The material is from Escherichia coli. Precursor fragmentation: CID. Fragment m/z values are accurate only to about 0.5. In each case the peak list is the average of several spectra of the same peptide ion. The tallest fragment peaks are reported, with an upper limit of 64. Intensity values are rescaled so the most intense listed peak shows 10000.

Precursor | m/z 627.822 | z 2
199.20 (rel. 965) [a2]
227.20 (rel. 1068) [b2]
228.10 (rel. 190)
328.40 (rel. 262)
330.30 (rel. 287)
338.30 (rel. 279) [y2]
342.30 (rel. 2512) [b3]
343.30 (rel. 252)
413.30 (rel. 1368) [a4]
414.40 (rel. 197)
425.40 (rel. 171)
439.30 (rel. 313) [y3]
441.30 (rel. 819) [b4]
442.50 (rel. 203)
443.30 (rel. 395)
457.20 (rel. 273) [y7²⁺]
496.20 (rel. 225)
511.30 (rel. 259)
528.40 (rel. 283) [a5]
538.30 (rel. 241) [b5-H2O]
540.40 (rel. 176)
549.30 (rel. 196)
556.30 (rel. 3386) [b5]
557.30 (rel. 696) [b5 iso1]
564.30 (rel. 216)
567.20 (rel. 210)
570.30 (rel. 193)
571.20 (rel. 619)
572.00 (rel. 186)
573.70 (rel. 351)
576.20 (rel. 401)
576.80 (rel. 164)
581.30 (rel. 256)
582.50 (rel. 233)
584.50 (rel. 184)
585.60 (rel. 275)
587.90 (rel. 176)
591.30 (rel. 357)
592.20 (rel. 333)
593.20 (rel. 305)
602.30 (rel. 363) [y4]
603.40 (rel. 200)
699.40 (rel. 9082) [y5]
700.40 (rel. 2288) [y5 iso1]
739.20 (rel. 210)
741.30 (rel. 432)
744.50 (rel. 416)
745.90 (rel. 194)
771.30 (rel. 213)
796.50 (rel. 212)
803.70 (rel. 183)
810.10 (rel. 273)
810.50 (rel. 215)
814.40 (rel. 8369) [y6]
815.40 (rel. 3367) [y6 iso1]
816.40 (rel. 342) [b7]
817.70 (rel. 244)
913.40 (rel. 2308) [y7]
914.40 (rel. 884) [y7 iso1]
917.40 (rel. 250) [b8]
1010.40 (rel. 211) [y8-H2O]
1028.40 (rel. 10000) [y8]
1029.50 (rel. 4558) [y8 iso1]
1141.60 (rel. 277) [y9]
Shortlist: {"LLDVDPYTYR": 0.99}
Molecular formula: C58H87N13O18; Calculated monoisotopic mass: 1253.6292 Da; Cleavages seen: 8 of 9; From protein: Probable ABC transporter periplasmic-binding protein SapA (sapA, Q47622); Location: 69-78; Taxon: Escherichia coli